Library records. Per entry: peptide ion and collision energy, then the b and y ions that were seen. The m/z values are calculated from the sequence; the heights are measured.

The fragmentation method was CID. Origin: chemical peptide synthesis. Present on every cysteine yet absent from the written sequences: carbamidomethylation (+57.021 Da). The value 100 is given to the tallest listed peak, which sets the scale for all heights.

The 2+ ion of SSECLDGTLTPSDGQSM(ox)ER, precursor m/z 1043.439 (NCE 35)
304.114: 1 [b3]
304.162: 1 [y2]
451.197: 1 [y3]
464.145: 1 [b4]
538.229: 2 [y4]
577.229: 1 [b5]
618.780: 1 [y11^2]
666.288: 1 [y5]
669.304: 1 [y12^2]
692.256: 5 [b6]
723.309: 7 [y6]
749.277: 1 [b7]
755.328: 1 [y14^2]
811.870: 1 [y15^2]
838.336: 3 [y7]
850.325: 4 [b8]
891.885: 1 [y16^2]
925.368: 3 [y8]
956.407: 2 [y17^2]
963.409: 8 [b9]
999.923: 1 [y18^2]
1022.421: 100 [y9]
1064.456: 13 [b10]
1123.468: 38 [y10]
1161.509: 1 [b11]
1236.552: 10 [y11]
1248.541: 1 [b12]
1337.600: 3 [y12]
1363.568: 2 [b13]
1394.622: 10 [y13]
1420.590: 1 [b14]
1509.649: 4 [y14]
1548.648: 1 [b15]
1622.733: 1 [y15]
1635.680: 1 [b16]
1782.716: 1 [b17]
1782.763: 1 [y16]
1911.758: 1 [b18]
1911.806: 1 [y17]

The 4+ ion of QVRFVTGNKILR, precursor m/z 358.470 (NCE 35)
144.605: 1 [y2^2]
175.119: 4 [y1]
177.132: 1 [y4^3]
192.621: 1 [b3^2]
201.147: 13 [y3^2]
215.147: 1 [y5^3]
228.134: 1 [b2]
265.195: 2 [y4^2]
266.156: 1 [b4^2]
267.836: 4 [y7^3]
288.203: 26 [y2]
300.859: 1 [y8^3]
315.690: 2 [b5^2]
322.216: 1 [y5^2]
349.882: 100 [y9^3]
381.893: 1 [b10^3]
384.235: 1 [b3]
394.724: 2 [b7^2]
401.251: 79 [y7^2]
401.287: 79 [y3]
401.916: 79 [y10^3]
419.587: 1 [b11^3]
434.938: 5 [y11^3]
524.319: 1 [y9^2]
529.382: 1 [y4]
531.304: 1 [b4]
572.335: 1 [b10^2]
602.370: 1 [y10^2]
628.877: 1 [b11^2]
630.372: 1 [b5]
643.425: 1 [y5]
700.446: 1 [y6]
731.420: 1 [b6]
788.441: 1 [b7]
902.484: 1 [b8]

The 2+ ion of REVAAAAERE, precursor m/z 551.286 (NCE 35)
264.150: 1 [b5^2]
286.151: 12 [b2]
288.143: 3 [y5^2]
299.669: 1 [b6^2]
304.162: 49 [y2]
335.188: 1 [b7^2]
359.180: 1 [y7^2]
385.219: 6 [b3]
433.204: 4 [y3]
456.257: 12 [b4]
477.759: 62 [b9^2]
504.241: 8 [y4]
527.294: 20 [b5]
575.278: 13 [y5]
598.331: 39 [b6]
646.315: 15 [y6]
669.368: 60 [b7]
717.353: 24 [y7]
798.410: 100 [b8]
816.421: 55 [y8]
945.464: 41 [y9]
954.512: 1 [b9]

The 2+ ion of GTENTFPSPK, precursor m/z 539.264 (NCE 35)
159.076: 2 [b2]
244.166: 19 [y2]
288.119: 3 [b3]
288.163: 3 [y5^2]
331.198: 23 [y3]
338.687: 1 [y6^2]
395.708: 1 [y7^2]
402.162: 6 [b4]
428.250: 100 [y4]
460.230: 24 [y8^2]
503.210: 16 [b5]
510.753: 3 [y9^2]
575.319: 48 [y5]
650.278: 27 [b6]
676.366: 21 [y6]
747.331: 12 [b7]
790.409: 34 [y7]
834.363: 13 [b8]
919.452: 17 [y8]
931.416: 1 [b9]

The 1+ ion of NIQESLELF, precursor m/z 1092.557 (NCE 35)
356.193: 1 [b3]
408.213: 1 [y3]
485.235: 4 [b4]
521.297: 1 [y4]
572.267: 5 [b5]
608.329: 1 [y5]
685.352: 9 [b6]
737.372: 2 [y6]
814.394: 46 [b7]
865.430: 5 [y7]
927.478: 100 [b8]
978.514: 1 [y8]

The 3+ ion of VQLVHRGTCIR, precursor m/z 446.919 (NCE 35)
175.119: 1 [y1]
224.620: 1 [y3^2]
228.134: 13 [b2]
288.203: 1 [y2]
289.176: 1 [b5^2]
341.218: 4 [b3]
367.227: 1 [b6^2]
381.706: 4 [y6^2]
395.738: 1 [b7^2]
440.287: 2 [b4]
450.235: 1 [y7^2]
499.769: 20 [y8^2]
549.281: 1 [y4]
556.311: 100 [y9^2]
577.346: 1 [b5]
582.819: 1 [b10^2]
606.303: 2 [y5]
620.341: 14 [y10^2]
733.447: 1 [b6]

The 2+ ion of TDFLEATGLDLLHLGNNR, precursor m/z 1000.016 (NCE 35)
289.162: 2 [y2]
364.150: 6 [b3]
403.205: 5 [y3]
460.226: 47 [y4]
477.234: 4 [b4]
526.286: 4 [y9^2]
573.310: 37 [y5]
606.277: 8 [b5]
611.339: 9 [y11^2]
677.314: 9 [b6]
697.381: 11 [y13^2]
710.369: 100 [y6]
713.864: 15 [b13^2]
761.902: 14 [y14^2]
770.406: 4 [b14^2]
778.362: 17 [b7]
818.444: 23 [y15^2]
823.453: 43 [y7]
835.383: 28 [b8]
891.979: 59 [y16^2]
912.960: 12 [b17^2]
936.537: 87 [y8]
948.467: 24 [b9]
949.492: 8 [y17^2]
1051.564: 48 [y9]
1063.494: 20 [b10]
1164.648: 14 [y10]
1176.578: 16 [b11]
1221.670: 57 [y11]
1289.662: 5 [b12]
1322.718: 36 [y12]
1393.755: 27 [y13]
1426.721: 20 [b13]
1522.797: 12 [y14]
1539.805: 43 [b14]
1596.827: 5 [b15]
1635.881: 5 [y15]
1710.870: 3 [b16]
1782.950: 1 [y16]
1824.913: 19 [b17]

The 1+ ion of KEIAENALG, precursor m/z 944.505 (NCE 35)
371.229: 3 [b3]
374.203: 1 [y4]
442.266: 5 [b4]
503.246: 1 [y5]
571.309: 14 [b5]
574.283: 1 [y6]
685.352: 7 [b6]
687.367: 3 [y7]
756.389: 39 [b7]
816.410: 3 [y8]
869.473: 100 [b8]

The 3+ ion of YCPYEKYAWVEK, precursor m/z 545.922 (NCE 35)
188.116: 1 [y3^2]
276.155: 2 [y2]
281.155: 1 [y4^2]
316.674: 1 [y5^2]
324.101: 100 [b2]
375.224: 4 [y3]
398.205: 6 [y6^2]
421.154: 2 [b3]
421.181: 2 [b6^2]
462.253: 4 [y7^2]
502.713: 2 [b7^2]
526.774: 2 [y8^2]
538.231: 3 [b8^2]
561.303: 11 [y4]
584.217: 3 [b4]
608.306: 8 [y9^2]
631.271: 6 [b9^2]
632.340: 11 [y5]
680.805: 1 [b10^2]
713.260: 6 [b5]
736.848: 46 [y11^2]
745.326: 2 [b11^2]
795.404: 20 [y6]
841.355: 4 [b6]
923.499: 4 [y7]
1004.418: 1 [b7]
1052.541: 6 [y8]
1075.455: 1 [b8]
1215.604: 1 [y9]
1360.603: 1 [b10]

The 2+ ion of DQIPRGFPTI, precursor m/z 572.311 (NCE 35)
233.150: 2 [y2]
244.093: 44 [b2]
330.202: 32 [y3]
345.700: 1 [y6^2]
357.177: 27 [b3]
394.227: 1 [y7^2]
407.714: 1 [b7^2]
450.769: 7 [y8^2]
454.230: 1 [b4]
456.240: 7 [b8^2]
477.271: 1 [y4]
506.764: 33 [b9^2]
534.292: 2 [y5]
610.331: 3 [b5]
667.352: 2 [b6]
690.393: 1 [y6]
787.446: 100 [y7]
814.421: 55 [b7]
900.530: 21 [y8]
911.473: 1 [b8]
1012.521: 5 [b9]
1028.589: 1 [y9]

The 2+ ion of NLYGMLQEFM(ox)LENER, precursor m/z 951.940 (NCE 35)
304.162: 8 [y2]
391.198: 28 [b3]
418.204: 33 [y3]
448.219: 6 [b4]
542.242: 9 [y8^2]
547.247: 51 [y4]
579.260: 20 [b5]
606.272: 7 [y9^2]
660.331: 66 [y5]
662.814: 5 [y10^2]
692.344: 47 [b6]
756.845: 5 [y12^2]
807.367: 71 [y6]
820.402: 23 [b7]
838.376: 83 [y13^2]
894.918: 8 [y14^2]
1083.478: 91 [y8]
1096.513: 18 [b9]
1211.536: 100 [y9]
1243.549: 35 [b10]
1324.620: 63 [y10]
1356.633: 32 [b11]
1455.661: 17 [y11]
1485.675: 42 [b12]
1512.682: 70 [y12]
1599.718: 8 [b13]
1675.745: 9 [y13]
1728.761: 8 [b14]

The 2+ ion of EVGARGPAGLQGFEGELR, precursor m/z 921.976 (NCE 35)
286.140: 1 [b3]
288.203: 13 [y2]
357.177: 1 [b4]
398.209: 1 [b9^2]
417.246: 1 [y3]
474.267: 21 [y4]
513.278: 9 [b5]
547.291: 1 [b12^2]
553.285: 1 [y10^2]
570.299: 3 [b6]
588.804: 1 [y11^2]
603.310: 3 [y5]
637.330: 1 [y12^2]
665.841: 2 [y13^2]
667.352: 1 [b7]
685.347: 1 [b14^2]
713.857: 1 [b15^2]
738.389: 5 [b8]
743.892: 2 [y14^2]
750.378: 3 [y6]
778.379: 2 [b16^2]
779.410: 4 [y15^2]
795.411: 4 [b9]
807.400: 15 [y7]
807.921: 8 [y16^2]
834.921: 1 [b17^2]
857.455: 100 [y17^2]
908.495: 5 [b10]
935.458: 8 [y8]
1036.553: 10 [b11]
1048.542: 6 [y9]
1093.575: 4 [b12]
1105.564: 14 [y10]
1176.601: 3 [y11]
1240.643: 9 [b13]
1273.654: 17 [y12]
1330.675: 42 [y13]
1369.686: 34 [b14]
1426.707: 7 [b15]
1486.776: 1 [y14]
1555.750: 43 [b16]
1557.813: 1 [y15]
1614.835: 1 [y16]
1668.834: 12 [b17]
1713.903: 1 [y17]

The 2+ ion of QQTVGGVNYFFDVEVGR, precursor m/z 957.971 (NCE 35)
331.209: 13 [y3]
358.172: 3 [b3]
457.241: 4 [b4]
460.251: 32 [y4]
514.262: 2 [b5]
559.320: 31 [y5]
566.277: 1 [y9^2]
571.283: 2 [b6]
623.299: 1 [y10^2]
670.352: 4 [b7]
674.347: 42 [y6]
701.344: 1 [y12^2]
729.854: 3 [y13^2]
779.388: 10 [y14^2]
784.395: 3 [b8]
821.415: 46 [y7]
829.912: 11 [y15^2]
893.942: 4 [y16^2]
947.458: 4 [b9]
968.484: 53 [y8]
1094.526: 5 [b10]
1131.547: 33 [y9]
1241.595: 5 [b11]
1245.590: 99 [y10]
1344.658: 15 [y11]
1356.622: 9 [b12]
1401.680: 26 [y12]
1455.690: 7 [b13]
1458.701: 100 [y13]
1557.770: 16 [y14]
1584.733: 6 [b14]
1658.817: 21 [y15]
1683.801: 7 [b15]
1740.823: 2 [b16]
1786.876: 1 [y16]